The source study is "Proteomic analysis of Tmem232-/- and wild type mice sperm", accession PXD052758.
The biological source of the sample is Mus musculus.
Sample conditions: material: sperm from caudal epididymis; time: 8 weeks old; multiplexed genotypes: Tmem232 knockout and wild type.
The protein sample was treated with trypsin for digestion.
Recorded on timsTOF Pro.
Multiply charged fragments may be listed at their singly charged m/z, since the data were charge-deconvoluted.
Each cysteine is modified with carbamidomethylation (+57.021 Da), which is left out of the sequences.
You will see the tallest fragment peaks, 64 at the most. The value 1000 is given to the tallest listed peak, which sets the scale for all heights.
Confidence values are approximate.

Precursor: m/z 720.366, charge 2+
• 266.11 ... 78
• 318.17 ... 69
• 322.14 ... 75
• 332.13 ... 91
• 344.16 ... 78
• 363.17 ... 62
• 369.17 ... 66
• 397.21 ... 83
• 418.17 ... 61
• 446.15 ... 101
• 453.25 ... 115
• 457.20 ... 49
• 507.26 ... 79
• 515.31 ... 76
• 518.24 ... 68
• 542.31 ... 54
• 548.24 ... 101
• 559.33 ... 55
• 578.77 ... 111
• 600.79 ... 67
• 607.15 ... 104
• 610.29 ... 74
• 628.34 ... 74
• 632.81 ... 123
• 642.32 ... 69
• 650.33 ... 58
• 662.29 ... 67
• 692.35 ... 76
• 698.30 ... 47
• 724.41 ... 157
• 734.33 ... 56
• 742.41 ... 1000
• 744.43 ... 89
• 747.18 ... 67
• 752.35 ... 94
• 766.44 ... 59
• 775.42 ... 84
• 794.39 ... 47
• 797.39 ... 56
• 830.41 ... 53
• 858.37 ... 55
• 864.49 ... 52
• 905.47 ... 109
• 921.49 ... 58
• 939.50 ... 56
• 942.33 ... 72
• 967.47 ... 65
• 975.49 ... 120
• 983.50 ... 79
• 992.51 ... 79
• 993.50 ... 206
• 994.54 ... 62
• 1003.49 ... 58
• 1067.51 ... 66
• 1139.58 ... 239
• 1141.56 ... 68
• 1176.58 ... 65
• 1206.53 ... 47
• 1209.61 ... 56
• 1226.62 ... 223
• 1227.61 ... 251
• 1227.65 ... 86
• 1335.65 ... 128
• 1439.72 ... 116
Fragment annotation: y7 = 742.41, y8 +Y = 905.47, y8^2 = 453.25, y9 +S = 992.51, y10 +F = 1139.58, y11 +S = 1226.62, b6 = 698.30, y6-17 = 628.34, y7-18 = 724.41, y9-17 = 975.49, y11-17 = 1209.61, prec = 1439.72, internal-SFS = 322.14
Leading candidate: NVSFSYPSRPSAK (fairly confident, 90%)
Modified residues: none; Molecular formula: C64H98N18O20; Theoretical neutral mass: 1438.7205 Da; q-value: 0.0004; Source protein: ATP-binding cassette sub-family B member 5 (Abcb5, B5X0E4); Position in protein: 391-403; Protein's organism: Mus musculus; Precursor neutral mass: 1438.717 Da; Order not shown by the fragments: N1-V2, P7-K13